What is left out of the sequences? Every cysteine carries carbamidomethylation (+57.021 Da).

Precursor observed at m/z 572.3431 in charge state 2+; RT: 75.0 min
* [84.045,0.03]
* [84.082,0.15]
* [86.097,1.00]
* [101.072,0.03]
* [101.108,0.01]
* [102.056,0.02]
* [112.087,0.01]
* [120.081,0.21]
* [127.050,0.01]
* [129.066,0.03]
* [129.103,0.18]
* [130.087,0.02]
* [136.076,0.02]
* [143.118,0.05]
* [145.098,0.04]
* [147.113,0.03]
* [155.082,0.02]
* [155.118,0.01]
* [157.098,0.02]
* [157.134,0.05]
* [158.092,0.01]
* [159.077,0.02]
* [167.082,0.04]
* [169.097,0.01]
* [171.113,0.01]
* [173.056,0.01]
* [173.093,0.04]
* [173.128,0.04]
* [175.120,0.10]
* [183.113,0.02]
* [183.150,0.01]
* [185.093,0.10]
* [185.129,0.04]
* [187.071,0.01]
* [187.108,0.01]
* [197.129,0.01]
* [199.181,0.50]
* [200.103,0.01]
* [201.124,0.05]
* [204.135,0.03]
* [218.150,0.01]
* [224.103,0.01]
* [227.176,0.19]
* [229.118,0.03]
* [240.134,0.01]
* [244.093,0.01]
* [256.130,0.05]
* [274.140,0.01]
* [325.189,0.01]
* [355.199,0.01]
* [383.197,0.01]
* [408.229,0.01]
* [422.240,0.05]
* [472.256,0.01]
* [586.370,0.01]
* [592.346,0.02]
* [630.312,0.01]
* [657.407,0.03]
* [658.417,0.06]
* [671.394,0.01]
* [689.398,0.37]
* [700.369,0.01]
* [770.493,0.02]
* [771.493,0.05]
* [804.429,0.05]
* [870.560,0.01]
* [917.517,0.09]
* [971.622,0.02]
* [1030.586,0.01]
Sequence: LIIDPGIGFAK (70%) / IILDPGIGFAK (30%)
Neutral mass: 1142.672 Da
Labelled peaks for the first candidate:
ion	m/z
y1	147.113
y2	218.150
y4	422.240
y6	592.346
y7	689.398
y8	804.429
y9	917.517
y10	1030.586
b2	227.176
y1-H2O	129.103
y1-NH3	130.087
y2-NH3	201.124
a2	199.181
internal-GI-CO	143.118
internal-PG	155.082
internal-GI	171.113
internal-ID	229.118
internal-PGIG	325.189
internal-PGIGF	472.256
immonium K-NH3	84.082
immonium L/I	86.097
immonium K	101.108
immonium F	120.081

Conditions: The sample derives from Microbacterium sp. Sample conditions: strain: HG3. Protease used: trypsin. The mass spectrometer used for acquisition was Q Exactive HF.